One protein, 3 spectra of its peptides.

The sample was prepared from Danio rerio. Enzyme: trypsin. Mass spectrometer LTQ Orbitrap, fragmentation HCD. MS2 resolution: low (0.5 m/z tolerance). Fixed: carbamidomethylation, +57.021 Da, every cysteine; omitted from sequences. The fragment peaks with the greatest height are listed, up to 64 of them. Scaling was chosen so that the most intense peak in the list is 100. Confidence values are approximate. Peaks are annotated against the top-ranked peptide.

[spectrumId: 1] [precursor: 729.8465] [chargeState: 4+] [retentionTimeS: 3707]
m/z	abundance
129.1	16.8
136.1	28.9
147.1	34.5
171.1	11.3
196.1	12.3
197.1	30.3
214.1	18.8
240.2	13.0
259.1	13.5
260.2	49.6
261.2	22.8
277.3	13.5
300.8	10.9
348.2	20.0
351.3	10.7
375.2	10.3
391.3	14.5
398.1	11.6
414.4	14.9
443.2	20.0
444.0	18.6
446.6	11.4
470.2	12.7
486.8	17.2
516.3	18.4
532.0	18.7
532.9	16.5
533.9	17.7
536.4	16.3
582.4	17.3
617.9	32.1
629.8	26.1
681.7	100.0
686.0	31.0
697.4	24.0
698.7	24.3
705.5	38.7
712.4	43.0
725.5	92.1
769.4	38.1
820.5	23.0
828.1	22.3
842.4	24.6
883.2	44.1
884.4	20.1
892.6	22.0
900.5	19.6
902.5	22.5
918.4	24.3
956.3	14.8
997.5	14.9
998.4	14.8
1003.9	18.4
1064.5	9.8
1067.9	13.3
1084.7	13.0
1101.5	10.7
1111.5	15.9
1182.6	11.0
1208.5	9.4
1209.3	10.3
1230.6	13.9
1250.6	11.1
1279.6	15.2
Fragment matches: 129.1 [y1-H2O] | 136.1 [immonium Y] | 147.1 [y1] | 214.1 [a2] | 260.2 [y2] | 375.2 [y3] | 443.2 [b4-NH3] | 681.7 [b14-H2O^2 or b14-NH3^2] | 697.4 [y11^2] | 712.4 [y20^3] | 725.5 [p-H2O^4] | 769.4 [y13^2] | 883.2 [y16^2] | 892.6 [y25^3 or b8-H2O] | 918.4 [y17^2] | 1003.9 [y19^2] | 1064.5 [b10-NH3] | 1067.9 [y20^2] | 1101.5 [y9] | 1230.6 [y10]
Interpretation: QLAM(+15.99)GQHQGNAGGLGSYETVQHFNDIK
Chance of being right: 0.99
Next best: nothing close

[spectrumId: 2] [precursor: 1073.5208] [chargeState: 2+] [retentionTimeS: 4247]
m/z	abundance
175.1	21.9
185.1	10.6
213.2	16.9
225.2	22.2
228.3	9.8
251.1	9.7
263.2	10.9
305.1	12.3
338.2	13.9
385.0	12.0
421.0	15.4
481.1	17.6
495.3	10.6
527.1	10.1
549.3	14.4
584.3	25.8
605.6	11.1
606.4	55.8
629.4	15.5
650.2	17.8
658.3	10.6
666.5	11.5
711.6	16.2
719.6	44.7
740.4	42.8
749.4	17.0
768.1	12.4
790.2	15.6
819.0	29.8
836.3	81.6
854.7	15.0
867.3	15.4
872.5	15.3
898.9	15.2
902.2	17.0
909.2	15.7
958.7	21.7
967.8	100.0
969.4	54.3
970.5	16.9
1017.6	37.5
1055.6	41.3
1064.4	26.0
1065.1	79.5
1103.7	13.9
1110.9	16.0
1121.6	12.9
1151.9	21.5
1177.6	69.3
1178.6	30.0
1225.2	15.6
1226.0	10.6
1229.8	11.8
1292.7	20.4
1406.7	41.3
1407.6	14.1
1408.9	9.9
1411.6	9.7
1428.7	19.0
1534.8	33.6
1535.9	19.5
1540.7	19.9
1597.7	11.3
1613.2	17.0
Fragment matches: 175.1 [y1] | 185.1 [a2] | 213.2 [b2] | 549.3 [y4] | 584.3 [a5] | 606.4 [y5] | 719.6 [y6] | 740.4 [b6] | 768.1 [y14^2] | 836.3 [y15^2 or b7-H2O] | 967.8 [y17^2] | 969.4 [b8] | 970.5 [b8 iso1] | 1064.4 [p-H2O^2] | 1177.6 [y11] | 1178.6 [y11 iso1] | 1292.7 [y12] | 1406.7 [y13] | 1407.6 [y13 iso1] | 1534.8 [y14] | 1535.9 [y14 iso1] | 1540.7 [b14] | 1597.7 [b15]
Interpretation: LVFDHQNDGTTQALGTCLR
Chance of being right: 0.99
Next best: nothing close

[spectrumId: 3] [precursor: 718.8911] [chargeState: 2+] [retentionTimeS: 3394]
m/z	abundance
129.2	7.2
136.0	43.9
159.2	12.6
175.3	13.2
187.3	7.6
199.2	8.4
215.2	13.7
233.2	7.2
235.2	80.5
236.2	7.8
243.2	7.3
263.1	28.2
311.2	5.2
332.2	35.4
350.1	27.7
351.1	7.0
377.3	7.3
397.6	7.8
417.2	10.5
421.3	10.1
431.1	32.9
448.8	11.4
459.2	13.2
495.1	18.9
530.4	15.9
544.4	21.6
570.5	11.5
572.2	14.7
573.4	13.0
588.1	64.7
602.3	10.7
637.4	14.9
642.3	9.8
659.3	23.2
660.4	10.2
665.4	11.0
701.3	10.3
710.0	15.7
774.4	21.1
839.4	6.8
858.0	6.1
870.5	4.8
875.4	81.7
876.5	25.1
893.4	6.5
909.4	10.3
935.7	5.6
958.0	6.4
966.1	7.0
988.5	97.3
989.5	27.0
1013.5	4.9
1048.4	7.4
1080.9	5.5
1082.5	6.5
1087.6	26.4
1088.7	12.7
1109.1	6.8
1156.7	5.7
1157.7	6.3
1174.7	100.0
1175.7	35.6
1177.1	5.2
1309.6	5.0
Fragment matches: 175.3 [y1] | 235.2 [a2] | 263.1 [b2] | 332.2 [b3-H2O] | 350.1 [b3] | 351.1 [b3 iso1] | 417.2 [y3] | 421.3 [a4] | 431.1 [b4-H2O] | 495.1 [y8^2] | 530.4 [y4] | 544.4 [b5-H2O or y9^2] | 588.1 [y10^2] | 637.4 [y11^2] | 642.3 [y5-NH3] | 659.3 [y5] | 660.4 [y5 iso1] | 710.0 [p-H2O^2] | 774.4 [y6] | 875.4 [y7] | 876.5 [y7 iso1] | 988.5 [y8] | 989.5 [y8 iso1] | 1087.6 [y9] | 1088.7 [y9 iso1] | 1156.7 [y10-H2O] | 1157.7 [y10-NH3] | 1174.7 [y10] | 1175.7 [y10 iso1]
Interpretation: YVSVITDEINKR
Chance of being right: 0.99
Next best: nothing close

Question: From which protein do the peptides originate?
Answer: Protein ERGIC-53 precursor (lman1, A0AB13A3S9).

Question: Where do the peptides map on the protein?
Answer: LVFDHQNDGTTQALGTCLR (167-185), YVSVITDEINKR (355-366), QLAMGQHQGNAGGLGSYETVQHFNDIK (407-433).

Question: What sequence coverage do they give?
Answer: The covered part amounts to 58 of 503 residues (12%).